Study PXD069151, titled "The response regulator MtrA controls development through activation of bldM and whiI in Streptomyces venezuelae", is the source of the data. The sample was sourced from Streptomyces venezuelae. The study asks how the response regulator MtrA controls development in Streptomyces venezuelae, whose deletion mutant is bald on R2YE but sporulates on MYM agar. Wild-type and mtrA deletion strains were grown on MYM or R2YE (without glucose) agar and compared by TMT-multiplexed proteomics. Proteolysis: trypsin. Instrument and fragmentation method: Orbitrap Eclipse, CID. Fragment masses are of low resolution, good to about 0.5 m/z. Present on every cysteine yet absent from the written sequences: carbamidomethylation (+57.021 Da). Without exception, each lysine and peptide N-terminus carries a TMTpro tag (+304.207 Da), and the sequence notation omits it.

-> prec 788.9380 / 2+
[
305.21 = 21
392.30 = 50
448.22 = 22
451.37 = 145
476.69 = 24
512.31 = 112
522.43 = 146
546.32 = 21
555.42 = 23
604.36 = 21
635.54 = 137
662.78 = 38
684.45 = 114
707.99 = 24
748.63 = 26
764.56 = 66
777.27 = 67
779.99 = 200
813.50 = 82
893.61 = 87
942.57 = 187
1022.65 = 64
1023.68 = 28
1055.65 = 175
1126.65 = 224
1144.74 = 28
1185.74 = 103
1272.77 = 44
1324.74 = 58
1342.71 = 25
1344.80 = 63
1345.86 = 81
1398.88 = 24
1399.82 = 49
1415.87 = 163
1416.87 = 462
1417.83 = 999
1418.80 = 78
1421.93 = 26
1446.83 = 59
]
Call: SYEEELAK [confident]
Molecular formula: C58[13C]14H115N11[15N]4O23 | Calculated mass: 1575.8641 Da | Matched intensity: 42% | Backbone bonds with an ion: 7 of 7 | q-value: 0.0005 | Protein: Maltose/maltodextrin-binding periplasmic protein (malE, P0AEX9) | Measured neutral mass: 1575.861 Da | Order taken from the database: none
Peak annotations:
- b1, 392.30
- y1, 451.37
- y2, 522.43
- b2, 555.42
- y3, 635.54
- b3, 684.45
- y4, 764.56
- precursor-H2O^2, 779.99
- b4, 813.50
- y5, 893.61
- b5, 942.57
- y6, 1022.65
- y6 13C, 1023.68
- b6, 1055.65
- b7, 1126.65
- y7, 1185.74